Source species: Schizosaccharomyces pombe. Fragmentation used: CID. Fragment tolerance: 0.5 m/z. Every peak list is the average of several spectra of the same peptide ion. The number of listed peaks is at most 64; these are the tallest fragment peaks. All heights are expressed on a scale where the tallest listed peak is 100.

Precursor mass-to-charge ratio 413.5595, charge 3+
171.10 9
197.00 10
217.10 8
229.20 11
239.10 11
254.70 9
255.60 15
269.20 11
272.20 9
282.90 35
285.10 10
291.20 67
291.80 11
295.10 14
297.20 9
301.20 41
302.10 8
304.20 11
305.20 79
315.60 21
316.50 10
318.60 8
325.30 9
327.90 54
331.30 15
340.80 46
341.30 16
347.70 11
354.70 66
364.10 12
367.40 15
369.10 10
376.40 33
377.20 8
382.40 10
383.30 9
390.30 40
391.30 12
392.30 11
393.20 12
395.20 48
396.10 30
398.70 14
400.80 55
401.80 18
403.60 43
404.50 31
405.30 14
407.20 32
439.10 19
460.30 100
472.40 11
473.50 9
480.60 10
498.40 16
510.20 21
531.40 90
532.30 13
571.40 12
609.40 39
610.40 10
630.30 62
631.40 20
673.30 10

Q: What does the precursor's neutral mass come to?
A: That works out to 1237.657 Da: (m/z − 1.00728) × 3.

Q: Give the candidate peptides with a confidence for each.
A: PFGHAVVAGVER (very strong)

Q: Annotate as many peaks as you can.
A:
* 304.20 = y2
* 460.30 = y4
* 531.40 = y5
* 630.30 = y6
* 400.80 = y8^2
* 571.40 = y11^2
* 510.20 = b5
* 609.40 = b6
* 305.20 = b6^2
* 354.70 = b7^2
* 390.30 = b8^2
* 217.10 = a2
* 532.30 = y5 13C
* 610.40 = b6 13C
* 631.40 = y6 13C

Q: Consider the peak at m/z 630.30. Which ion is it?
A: Peak at m/z 630.30, assigned y6: the last 6 residues (VAGVER), charge 1+.